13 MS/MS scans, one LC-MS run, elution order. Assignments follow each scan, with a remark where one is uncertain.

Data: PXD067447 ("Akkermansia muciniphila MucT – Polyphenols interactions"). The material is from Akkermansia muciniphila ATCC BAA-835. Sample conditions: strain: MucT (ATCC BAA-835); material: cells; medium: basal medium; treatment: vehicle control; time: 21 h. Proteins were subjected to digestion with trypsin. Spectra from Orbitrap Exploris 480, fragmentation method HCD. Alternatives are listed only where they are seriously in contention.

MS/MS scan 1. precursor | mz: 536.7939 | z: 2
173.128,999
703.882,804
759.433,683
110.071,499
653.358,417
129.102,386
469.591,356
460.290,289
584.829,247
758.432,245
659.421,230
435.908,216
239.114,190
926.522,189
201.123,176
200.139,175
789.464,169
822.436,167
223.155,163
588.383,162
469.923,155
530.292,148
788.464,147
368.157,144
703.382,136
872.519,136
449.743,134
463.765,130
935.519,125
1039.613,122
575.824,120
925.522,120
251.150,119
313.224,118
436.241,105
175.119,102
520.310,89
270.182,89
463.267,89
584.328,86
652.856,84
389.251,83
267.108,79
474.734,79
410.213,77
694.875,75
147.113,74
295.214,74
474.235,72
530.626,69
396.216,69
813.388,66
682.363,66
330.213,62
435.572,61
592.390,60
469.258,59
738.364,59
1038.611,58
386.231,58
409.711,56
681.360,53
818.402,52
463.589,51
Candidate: HIDDKGFIK
Match probability: 90%
Lower-ranked matches: n/a
What each peak is: 110.071 Imm-H, 129.102 y1-H2O, 147.113 y1, 223.155 a2, 251.150 b2, 813.388 b7, 822.436 y7, 935.519 y8
Further peaks fit a co-eluting peptide: SITHELHEAKAITR/3 at m/z 535.96, with 175.119 y1, 201.123 b2, 389.251 y3, 460.290 y4, 588.383 y5, 659.421 y6, 681.360 b6, 788.464 y7, 925.522 y8, 1038.611 y9

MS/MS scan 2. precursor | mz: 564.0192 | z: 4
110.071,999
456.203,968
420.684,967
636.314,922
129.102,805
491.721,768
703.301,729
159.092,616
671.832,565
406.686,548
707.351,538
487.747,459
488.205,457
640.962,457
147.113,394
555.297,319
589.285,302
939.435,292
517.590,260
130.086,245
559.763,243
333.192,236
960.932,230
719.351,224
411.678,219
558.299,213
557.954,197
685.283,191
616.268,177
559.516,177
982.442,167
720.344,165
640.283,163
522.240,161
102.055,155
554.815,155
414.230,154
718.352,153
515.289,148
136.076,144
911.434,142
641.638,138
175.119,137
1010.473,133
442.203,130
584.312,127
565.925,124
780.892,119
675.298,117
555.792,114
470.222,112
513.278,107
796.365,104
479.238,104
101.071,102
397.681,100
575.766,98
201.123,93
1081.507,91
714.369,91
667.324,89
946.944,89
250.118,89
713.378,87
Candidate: SREDAGSHAAPAEERMPQWK
Match probability: 99%
Lower-ranked matches: n/a
What each peak is: 101.071 Imm-Q, 102.055 Imm-E, 110.071 Imm-H, 129.102 y1-H2O, 130.086 y1-NH3, 147.113 y1, 159.092 Imm-W, 333.192 y2, 411.678 b8-H2O^2+, 420.684 b8^2+, 456.203 b9^2+, 479.238 y7-NH3^2+, 487.747 y7^2+, 488.205 b4, 491.721 b10^2+, 517.590 y13^3+, 522.240 b15^3+, 558.299 y4, 559.516 p-H2O^4+, 559.763 p-NH3^4+, 565.925 b16^3+, 575.766 b12^2+, 589.285 y16^3+, 616.268 b6, 636.314 y10^2+, 640.283 b13^2+, 640.962 b18^3+, 671.832 y11^2+, 685.283 b7-H2O, 703.301 b7, 707.351 y12^2+, 960.932 b18^2+, 982.442 b10

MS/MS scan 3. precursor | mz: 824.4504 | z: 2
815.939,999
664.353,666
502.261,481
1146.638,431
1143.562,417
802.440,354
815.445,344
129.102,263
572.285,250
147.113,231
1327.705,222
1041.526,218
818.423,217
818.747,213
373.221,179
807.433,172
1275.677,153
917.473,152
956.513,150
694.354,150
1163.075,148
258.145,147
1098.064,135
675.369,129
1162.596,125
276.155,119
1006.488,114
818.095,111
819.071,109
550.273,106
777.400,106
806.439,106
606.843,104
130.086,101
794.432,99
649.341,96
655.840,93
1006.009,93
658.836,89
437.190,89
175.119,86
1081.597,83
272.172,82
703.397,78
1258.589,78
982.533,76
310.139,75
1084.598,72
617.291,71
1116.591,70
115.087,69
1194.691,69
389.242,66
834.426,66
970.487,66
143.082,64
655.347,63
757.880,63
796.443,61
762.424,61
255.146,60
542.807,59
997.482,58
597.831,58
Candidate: NQGHLVLIRDETPR
Match probability: 99%
Lower-ranked matches: n/a
What each peak is: 175.119 y1, 255.146 y2-NH3, 272.172 y2, 373.221 y3, 437.190 b4, 502.261 y4, 550.273 b5, 617.291 y5, 649.341 b6, 703.397 y12^2+, 762.424 b7, 815.445 p-H2O^2+, 815.939 p-NH3^2+, 982.533 y8-NH3, 1081.597 y9-NH3, 1146.638 b10, 1194.691 y10-NH3, 1275.677 b11

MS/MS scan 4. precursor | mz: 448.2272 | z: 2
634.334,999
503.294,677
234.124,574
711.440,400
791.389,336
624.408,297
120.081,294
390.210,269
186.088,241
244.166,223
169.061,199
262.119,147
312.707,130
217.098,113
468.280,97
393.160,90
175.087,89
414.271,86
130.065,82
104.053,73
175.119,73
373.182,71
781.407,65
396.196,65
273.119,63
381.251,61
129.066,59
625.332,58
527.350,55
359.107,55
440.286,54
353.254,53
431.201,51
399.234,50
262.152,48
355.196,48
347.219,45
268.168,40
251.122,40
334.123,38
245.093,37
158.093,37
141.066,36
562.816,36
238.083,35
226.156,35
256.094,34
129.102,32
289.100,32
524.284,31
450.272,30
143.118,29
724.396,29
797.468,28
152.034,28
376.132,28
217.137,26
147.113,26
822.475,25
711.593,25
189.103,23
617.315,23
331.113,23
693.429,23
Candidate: NFMIQSR
Match probability: 99%
Lower-ranked matches: n/a
What each peak is: 104.053 Imm-M, 120.081 Imm-F, 158.093 y1-NH3, 175.119 y1, 234.124 a2, 245.093 b2-NH3, 262.119 b2, 262.152 y2, 373.182 y3-NH3, 376.132 b3-NH3, 390.210 y3, 393.160 b3, 503.294 y4, 617.315 y5-NH3, 634.334 y5, 781.407 y6
Further peaks fit a co-eluting peptide: GQSPLGLPK/2 at m/z 448.76, with 147.113 y1, 186.088 b2, 244.166 y2, 273.119 b3, 414.271 y4, 624.408 y6, 711.440 y7

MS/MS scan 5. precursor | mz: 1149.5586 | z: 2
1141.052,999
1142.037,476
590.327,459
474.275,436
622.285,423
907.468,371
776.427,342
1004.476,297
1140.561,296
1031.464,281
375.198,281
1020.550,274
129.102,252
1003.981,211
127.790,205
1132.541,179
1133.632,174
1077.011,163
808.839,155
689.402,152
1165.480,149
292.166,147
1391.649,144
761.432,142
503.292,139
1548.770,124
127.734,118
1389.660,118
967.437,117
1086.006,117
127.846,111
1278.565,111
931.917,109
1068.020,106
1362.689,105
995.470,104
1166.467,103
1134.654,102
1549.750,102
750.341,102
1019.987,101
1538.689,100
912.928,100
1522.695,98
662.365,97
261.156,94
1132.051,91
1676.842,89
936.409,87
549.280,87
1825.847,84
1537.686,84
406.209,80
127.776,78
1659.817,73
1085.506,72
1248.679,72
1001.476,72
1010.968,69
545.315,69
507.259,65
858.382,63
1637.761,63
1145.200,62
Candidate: YKNTDQGENDIIMSVSKNGGK
Match probability: 50%
Lower-ranked matches: YKNTDQGENDLIMSVSKNGGK - 50%
Leucine and isoleucine cannot be told apart here.
What each peak is for the leading candidate: 129.102 y1-H2O, 261.156 y3, 292.166 b2, 375.198 y4, 406.209 b3, 503.292 y5, 507.259 b4, 590.327 y6, 622.285 b5, 689.402 y7, 750.341 b6, 776.427 y8, 907.468 y9, 936.409 b8, 995.470 y19-NH3^2+, 1003.981 y19^2+, 1004.476 y19^2+ M+1, 1010.968 b18-NH3^2+, 1020.550 y10, 1068.020 y20^2+, 1133.632 y11, 1140.561 p-H2O^2+, 1141.052 p-NH3^2+, 1165.480 b10, 1248.679 y12, 1278.565 b11, 1362.689 y13, 1391.649 b12, 1522.695 b13, 1548.770 y15, 1659.817 y16-NH3, 1676.842 y16

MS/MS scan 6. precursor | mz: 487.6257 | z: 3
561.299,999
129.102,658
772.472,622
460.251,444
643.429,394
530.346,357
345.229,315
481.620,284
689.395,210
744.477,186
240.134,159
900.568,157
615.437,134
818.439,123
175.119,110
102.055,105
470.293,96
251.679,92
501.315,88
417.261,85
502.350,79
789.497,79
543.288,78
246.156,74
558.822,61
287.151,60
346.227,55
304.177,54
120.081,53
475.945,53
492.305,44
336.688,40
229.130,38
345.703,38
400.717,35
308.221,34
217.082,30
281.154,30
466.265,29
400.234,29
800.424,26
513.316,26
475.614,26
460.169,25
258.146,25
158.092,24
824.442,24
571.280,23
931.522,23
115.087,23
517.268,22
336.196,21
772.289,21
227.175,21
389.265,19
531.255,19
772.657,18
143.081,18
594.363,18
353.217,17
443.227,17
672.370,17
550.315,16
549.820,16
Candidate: FRLILEKTDVAR
Match probability: 99%
Lower-ranked matches: n/a
What each peak is: 102.055 Imm-E, 120.081 Imm-F, 158.092 y1-NH3, 175.119 y1, 217.082 internal-TD, 227.175 internal-LI, 229.130 y2-NH3, 240.134 internal-EK-H2O, 246.156 y2, 258.146 internal-EK, 281.154 y5^2+, 287.151 b2-NH3, 304.177 b2, 336.196 y6-H2O^2+, 336.688 y6-NH3^2+, 345.229 y3, 389.265 a3, 400.234 b3-NH3, 400.717 y7-H2O^2+, 417.261 b3, 443.227 y4-NH3, 460.251 y4, 466.265 y8^2+, 481.620 p-H2O^3+, 492.305 b8-H2O^2+, 501.315 b8^2+, 502.350 a4, 513.316 b4-NH3, 530.346 b4, 543.288 y5-H2O, 549.820 b9-H2O^2+, 550.315 b9-NH3^2+, 558.822 b9^2+, 561.299 y5, 615.437 a5, 643.429 b5, 672.370 y6-NH3, 689.395 y6, 744.477 a6, 772.472 b6, 800.424 y7-H2O, 818.439 y7, 900.568 b7, 931.522 y8

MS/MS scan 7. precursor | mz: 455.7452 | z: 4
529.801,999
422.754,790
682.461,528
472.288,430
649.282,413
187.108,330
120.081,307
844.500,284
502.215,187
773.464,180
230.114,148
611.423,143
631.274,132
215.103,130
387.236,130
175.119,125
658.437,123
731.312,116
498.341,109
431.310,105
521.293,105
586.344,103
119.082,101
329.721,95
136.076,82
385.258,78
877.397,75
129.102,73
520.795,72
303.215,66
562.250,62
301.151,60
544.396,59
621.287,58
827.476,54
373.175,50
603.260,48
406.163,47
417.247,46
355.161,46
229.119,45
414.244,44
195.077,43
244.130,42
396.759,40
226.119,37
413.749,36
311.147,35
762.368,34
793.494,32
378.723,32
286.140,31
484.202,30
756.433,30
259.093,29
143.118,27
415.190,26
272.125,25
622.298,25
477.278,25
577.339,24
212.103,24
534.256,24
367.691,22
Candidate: DKEEFLDVADNLKKR
Match probability: 99%
Lower-ranked matches: n/a
What each peak is: 120.081 Imm-F, 175.119 y1, 187.108 internal-DV-CO, 215.103 internal-DV, 226.119 b2-H2O, 229.119 internal-LD, 244.130 b2, 259.093 internal-EE, 286.140 internal-DVA, 303.215 y2, 329.721 y5^2+, 355.161 b3-H2O, 373.175 b3, 378.723 y6-NH3^2+, 387.236 y6^2+, 406.163 internal-EEF, 413.749 y7-H2O^2+, 414.244 y7-NH3^2+, 422.754 y7^2+, 431.310 y3, 472.288 y8^2+, 484.202 b4-H2O, 502.215 b4, 520.795 y9-H2O^2+, 521.293 y9-NH3^2+, 529.801 y9^2+, 534.256 internal-KEEF, 544.396 y4, 577.339 y10-H2O^2+, 586.344 y10^2+, 621.287 a5, 631.274 b5-H2O, 649.282 b5, 658.437 y5, 756.433 y6-NH3, 762.368 b6, 773.464 y6, 827.476 y7-NH3, 844.500 y7, 877.397 b7
Further peaks fit a co-eluting peptide: TQAILPLR/2 at m/z 456.29, with 230.114 b2, 301.151 b3, 385.258 y3, 498.341 y4, 611.423 y5, 682.461 y6

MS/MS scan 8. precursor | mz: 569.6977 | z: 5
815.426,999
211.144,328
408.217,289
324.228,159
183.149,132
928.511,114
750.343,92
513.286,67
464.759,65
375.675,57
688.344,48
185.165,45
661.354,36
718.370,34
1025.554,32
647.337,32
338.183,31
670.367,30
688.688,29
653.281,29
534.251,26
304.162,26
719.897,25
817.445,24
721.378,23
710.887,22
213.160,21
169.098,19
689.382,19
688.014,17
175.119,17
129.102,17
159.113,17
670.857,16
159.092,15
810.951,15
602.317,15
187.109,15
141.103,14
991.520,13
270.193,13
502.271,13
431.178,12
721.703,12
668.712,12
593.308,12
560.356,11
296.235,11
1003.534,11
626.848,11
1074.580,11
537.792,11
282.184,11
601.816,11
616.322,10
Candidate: LRPHDKYLSAASVISVEDIPAEDYR
Match probability: 90%
Lower-ranked matches: n/a
What each peak is: 175.119 y1, 270.193 b2, 304.162 b7^3+, 338.183 y2, 375.675 y6^2+, 626.848 b11^2+, 653.281 y5, 661.354 b18^3+, 670.367 b12^2+, 710.887 b13-H2O^2+, 719.897 b13^2+, 750.343 y6, 810.951 b15-H2O^2+, 991.520 b18^2+
Further peaks fit a co-eluting peptide: LPIPALTEER/2 at m/z 569.83, with 211.144 b2, 324.228 b3, 534.251 y4, 647.337 y5, 718.370 y6, 815.426 y7, 928.511 y8

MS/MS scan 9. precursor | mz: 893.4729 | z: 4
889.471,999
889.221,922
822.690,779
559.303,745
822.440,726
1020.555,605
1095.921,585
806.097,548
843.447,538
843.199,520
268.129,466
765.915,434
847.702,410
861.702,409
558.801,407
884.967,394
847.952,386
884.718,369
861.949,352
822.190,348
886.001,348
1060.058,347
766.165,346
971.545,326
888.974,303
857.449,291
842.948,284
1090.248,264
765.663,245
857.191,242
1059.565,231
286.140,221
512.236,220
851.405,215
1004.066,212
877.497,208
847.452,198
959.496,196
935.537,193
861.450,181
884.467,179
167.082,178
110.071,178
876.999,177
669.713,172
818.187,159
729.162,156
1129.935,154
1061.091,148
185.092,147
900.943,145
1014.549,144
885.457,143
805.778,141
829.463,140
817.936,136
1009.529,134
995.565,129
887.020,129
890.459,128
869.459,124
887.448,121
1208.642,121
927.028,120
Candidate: PSTPEPHEQWYVLHVLSGQENSVRDRIIRK
Match probability: 60%
Lower-ranked matches: n/a
What each peak is: 110.071 Imm-H, 167.082 b2-H2O, 185.092 b2, 268.129 b3-H2O, 286.140 b3, 512.236 b5, 669.713 y17^3+, 822.190 y27^4+, 822.440 y27^4+ M+1, 822.690 y27^4+ M+2, 829.463 y14^2+, 847.452 y28^4+, 847.702 y28^4+ M+1, 847.952 y28^4+ M+2, 851.405 b14^2+, 876.999 y15-H2O^2+, 877.497 y15-NH3^2+, 886.001 y15^2+, 888.974 p-H2O^4+, 889.221 p-NH3^4+, 889.471 p-NH3^4+ M+1, 900.943 b15^2+, 927.028 y16-NH3^2+, 935.537 y16^2+, 1004.066 y17^2+, 1020.555 y25^3+, 1095.921 y27^3+

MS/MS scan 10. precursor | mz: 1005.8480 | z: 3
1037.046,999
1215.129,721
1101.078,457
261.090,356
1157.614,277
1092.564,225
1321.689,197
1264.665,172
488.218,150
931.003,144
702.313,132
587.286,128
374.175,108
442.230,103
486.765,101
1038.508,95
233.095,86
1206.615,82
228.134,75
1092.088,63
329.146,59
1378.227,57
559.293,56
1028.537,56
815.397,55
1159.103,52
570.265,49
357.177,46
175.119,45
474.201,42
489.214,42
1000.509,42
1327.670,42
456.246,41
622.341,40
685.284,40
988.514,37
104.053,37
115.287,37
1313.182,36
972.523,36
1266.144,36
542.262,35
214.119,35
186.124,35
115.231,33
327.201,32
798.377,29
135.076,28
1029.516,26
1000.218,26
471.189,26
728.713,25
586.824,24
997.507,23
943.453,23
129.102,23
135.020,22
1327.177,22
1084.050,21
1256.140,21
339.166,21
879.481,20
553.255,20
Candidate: MEINVDIQPDCTATLKASIPAETTAARR
Match probability: 99%
Lower-ranked matches: n/a
What each peak is: 104.053 Imm-M, 175.119 y1, 186.124 internal-NV-CO, 214.119 internal-NV, 228.134 internal-IN, 233.095 a2, 261.090 b2, 327.201 internal-INV, 329.146 internal-NVD, 339.166 internal-EIN-H2O, 357.177 internal-EIN, 374.175 b3, 442.230 internal-INVD, 456.246 internal-EINV, 471.189 b4-NH3, 486.765 y9^2+, 488.218 b4, 559.293 a5, 570.265 b5-NH3, 586.824 y11^2+, 587.286 b5, 622.341 y12^2+, 685.284 b6-NH3, 702.313 b6, 798.377 b7-NH3, 815.397 b7, 931.003 y18^2+, 943.453 b8, 972.523 y9, 988.514 y19^2+, 1028.537 y20-NH3^2+, 1037.046 y20^2+, 1092.564 y21-NH3^2+, 1101.078 y21^2+, 1157.614 y22^2+, 1206.615 y23-NH3^2+, 1215.129 y23^2+, 1256.140 y24-NH3^2+, 1264.665 y24^2+, 1321.689 y25^2+, 1378.227 y26^2+

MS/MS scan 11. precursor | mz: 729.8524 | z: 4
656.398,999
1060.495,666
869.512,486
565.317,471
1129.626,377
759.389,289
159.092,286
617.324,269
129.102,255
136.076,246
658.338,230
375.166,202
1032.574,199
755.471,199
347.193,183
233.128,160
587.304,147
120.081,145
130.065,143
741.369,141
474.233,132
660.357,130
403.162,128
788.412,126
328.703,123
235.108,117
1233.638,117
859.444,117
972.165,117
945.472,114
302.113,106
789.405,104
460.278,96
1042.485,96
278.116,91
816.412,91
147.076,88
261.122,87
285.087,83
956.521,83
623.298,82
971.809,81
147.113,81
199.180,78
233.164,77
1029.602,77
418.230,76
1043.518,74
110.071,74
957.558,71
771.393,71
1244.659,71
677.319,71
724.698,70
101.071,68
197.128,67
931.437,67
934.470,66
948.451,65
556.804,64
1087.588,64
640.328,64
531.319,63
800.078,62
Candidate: DFSTHFSLDNMRKDSIYAQELAAEK
Match probability: 90%
Lower-ranked matches: n/a
What each peak is: 101.071 Imm-Q, 110.071 Imm-H, 120.081 Imm-F, 129.102 y1-H2O, 136.076 Imm-Y, 147.113 y1, 235.108 a2, 347.193 y3, 418.230 y4, 531.319 y5, 660.357 y6, 771.393 y7-NH3, 788.412 y7, 859.444 y8, 934.470 y24^3+
Further peaks fit a co-eluting peptide: KDETLATWDPYNVPVIAEK/3 at m/z 730.38, with 460.278 y4, 587.304 b5, 656.398 y6, 658.338 b6, 755.471 y7, 759.389 b7, 869.512 y8, 945.472 b8, 1032.574 y9, 1060.495 b9, 1129.626 y10, 1244.659 y11

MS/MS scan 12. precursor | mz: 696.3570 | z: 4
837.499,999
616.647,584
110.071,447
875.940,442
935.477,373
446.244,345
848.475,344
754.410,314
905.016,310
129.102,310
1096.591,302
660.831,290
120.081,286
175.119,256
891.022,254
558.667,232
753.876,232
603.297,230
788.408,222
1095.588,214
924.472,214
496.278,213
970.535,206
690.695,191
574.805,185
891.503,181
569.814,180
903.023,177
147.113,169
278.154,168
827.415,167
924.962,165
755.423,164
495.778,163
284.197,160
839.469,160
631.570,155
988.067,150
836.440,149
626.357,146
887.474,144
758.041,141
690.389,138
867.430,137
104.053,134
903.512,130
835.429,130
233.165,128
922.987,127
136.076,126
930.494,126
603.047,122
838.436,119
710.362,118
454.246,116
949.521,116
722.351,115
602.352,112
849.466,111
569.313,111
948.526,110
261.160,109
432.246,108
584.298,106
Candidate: FILHYNFPPFSVGDTGRFGGQNRR
Match probability: 99%
Lower-ranked matches: n/a
What each peak is: 110.071 Imm-H, 120.081 Imm-F, 136.076 Imm-Y, 175.119 y1, 233.165 a2, 261.160 b2, 574.805 y10^2+, 584.298 y16^3+, 603.047 y21^4+, 603.297 y21^4+ M+1, 616.647 y17^3+, 660.831 y12^2+, 710.362 y13^2+, 753.876 y14^2+, 758.041 y20^3+, 788.408 b6, 827.415 y15^2+, 867.430 y16-NH3^2+, 875.940 y16^2+, 924.472 y17^2+, 935.477 b7

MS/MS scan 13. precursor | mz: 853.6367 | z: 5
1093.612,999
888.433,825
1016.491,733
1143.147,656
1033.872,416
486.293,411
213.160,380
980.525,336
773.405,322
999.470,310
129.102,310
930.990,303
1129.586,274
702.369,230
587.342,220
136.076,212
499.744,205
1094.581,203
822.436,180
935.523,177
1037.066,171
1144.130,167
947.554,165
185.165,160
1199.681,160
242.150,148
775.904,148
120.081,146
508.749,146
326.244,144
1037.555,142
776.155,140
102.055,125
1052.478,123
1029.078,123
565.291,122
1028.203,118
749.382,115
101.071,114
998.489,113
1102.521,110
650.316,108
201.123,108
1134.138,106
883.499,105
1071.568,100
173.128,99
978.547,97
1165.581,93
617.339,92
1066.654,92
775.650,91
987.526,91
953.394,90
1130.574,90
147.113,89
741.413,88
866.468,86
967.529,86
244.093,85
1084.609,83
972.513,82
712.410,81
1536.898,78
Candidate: YKQDSCDIVIPSGLHTVDIFVENMGRINFGGQIQGERK
Match probability: 60%
Lower-ranked matches: n/a
What each peak is: 101.071 Imm-Q, 102.055 Imm-E, 120.081 Imm-F, 129.102 y1-H2O, 136.076 Imm-Y, 147.113 y1, 617.339 y5, 712.410 y6-H2O, 953.394 b8, 972.513 y9, 1033.872 y28^3+, 1052.478 b9, 1071.568 y29^3+
Further peaks fit a co-eluting peptide: VLIPTKLSDVAANTLKTAGYEVIQDADTPLEK/4 at m/z 854.21, with 213.160 b2, 326.244 b3, 486.293 y4, 587.342 y5, 702.369 y6, 773.405 y7, 888.433 y8, 1016.491 y9, 1066.654 b10, 1129.586 y10, 1536.898 b15